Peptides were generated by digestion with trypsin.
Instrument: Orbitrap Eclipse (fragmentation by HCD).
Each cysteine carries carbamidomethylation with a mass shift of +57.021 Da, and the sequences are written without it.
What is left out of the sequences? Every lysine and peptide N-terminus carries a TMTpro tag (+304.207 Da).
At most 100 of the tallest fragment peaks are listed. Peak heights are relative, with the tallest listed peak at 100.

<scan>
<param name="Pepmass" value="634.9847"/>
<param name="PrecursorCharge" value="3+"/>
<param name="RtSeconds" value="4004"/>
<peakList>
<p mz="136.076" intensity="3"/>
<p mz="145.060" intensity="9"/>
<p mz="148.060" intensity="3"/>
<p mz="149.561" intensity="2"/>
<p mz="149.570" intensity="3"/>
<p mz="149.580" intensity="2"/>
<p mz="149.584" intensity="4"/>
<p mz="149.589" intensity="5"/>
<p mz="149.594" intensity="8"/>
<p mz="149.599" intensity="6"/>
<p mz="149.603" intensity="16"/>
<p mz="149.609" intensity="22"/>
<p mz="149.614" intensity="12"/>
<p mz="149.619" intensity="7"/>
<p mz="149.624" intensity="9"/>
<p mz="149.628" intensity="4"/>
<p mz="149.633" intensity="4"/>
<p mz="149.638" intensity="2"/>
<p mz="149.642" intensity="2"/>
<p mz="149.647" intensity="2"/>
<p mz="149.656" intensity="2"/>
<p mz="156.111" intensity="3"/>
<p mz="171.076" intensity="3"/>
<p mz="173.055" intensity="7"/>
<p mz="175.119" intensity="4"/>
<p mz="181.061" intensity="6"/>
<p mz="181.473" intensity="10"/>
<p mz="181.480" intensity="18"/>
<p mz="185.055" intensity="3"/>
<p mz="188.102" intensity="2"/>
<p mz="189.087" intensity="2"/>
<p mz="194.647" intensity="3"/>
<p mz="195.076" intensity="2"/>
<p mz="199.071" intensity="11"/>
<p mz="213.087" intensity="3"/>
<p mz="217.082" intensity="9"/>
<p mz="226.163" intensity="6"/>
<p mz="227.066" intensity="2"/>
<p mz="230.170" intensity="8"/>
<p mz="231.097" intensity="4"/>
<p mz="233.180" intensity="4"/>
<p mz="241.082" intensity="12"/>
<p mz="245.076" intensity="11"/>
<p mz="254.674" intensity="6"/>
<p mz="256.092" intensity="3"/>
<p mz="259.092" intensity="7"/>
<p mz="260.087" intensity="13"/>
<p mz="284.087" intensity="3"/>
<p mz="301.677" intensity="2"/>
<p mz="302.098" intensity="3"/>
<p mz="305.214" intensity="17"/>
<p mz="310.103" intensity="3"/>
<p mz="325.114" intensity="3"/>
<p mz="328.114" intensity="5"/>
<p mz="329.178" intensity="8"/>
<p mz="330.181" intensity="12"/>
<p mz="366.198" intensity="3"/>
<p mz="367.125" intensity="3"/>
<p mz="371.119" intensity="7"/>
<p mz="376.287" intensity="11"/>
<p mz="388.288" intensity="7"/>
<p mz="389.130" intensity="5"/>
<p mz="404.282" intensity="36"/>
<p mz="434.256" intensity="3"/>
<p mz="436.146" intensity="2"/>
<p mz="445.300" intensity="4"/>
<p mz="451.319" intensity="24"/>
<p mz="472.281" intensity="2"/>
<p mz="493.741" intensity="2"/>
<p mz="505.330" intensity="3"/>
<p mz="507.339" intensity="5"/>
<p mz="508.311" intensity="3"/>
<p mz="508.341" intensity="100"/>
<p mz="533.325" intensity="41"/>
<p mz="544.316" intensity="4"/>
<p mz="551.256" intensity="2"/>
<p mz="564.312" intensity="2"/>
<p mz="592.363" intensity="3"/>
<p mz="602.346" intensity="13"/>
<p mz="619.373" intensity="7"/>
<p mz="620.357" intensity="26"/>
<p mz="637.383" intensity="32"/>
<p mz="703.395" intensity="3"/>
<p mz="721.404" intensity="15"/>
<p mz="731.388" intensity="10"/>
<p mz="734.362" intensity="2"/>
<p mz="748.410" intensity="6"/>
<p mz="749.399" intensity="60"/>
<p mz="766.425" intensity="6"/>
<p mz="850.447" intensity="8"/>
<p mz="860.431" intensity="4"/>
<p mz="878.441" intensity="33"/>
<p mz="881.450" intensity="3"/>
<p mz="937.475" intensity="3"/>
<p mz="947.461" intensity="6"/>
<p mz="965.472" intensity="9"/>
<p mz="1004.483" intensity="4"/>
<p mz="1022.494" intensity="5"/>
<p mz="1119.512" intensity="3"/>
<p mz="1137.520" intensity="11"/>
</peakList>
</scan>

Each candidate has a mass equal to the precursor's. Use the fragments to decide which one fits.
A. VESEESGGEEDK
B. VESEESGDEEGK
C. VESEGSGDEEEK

The peptide is VESEESGDEEGK (B).

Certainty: firm
Ion assignments: 451.319 y_1, 226.163 y_1 2+, 508.341 y_2, 254.674 y_2 2+, 637.383 y_3, 766.425 y_4, 881.450 y_5, 404.282 b_1, 533.325 b_2, 620.357 b_3, 749.399 b_4, 878.441 b_5, 965.472 b_6, 1022.494 b_7, 1137.520 b_8, 619.373 y_3-H2O, 748.410 y_4-H2O, 602.346 b_3-H2O, 731.388 b_4-H2O, 860.431 b_5-H2O, 947.461 b_6-H2O, 1004.483 b_7-H2O, 1119.512 b_8-H2O, 376.287 a_1, 505.330 a_2, 592.363 a_3, 721.404 a_4, 850.447 a_5, 937.475 a_6, 145.060 int SG, 173.055 int GD, 189.087 int ES-CO, 199.071 int ES-H2O, 217.082 int ES, 227.066 int DE-H2O, 231.097 int EE-CO, 241.082 int EE-H2O, 245.076 int DE, 259.092 int EE, 260.087 int SGD, 284.087 int GDE-H2O, 302.098 int GDE, 389.130 int ESGD, 305.214 cleaved tag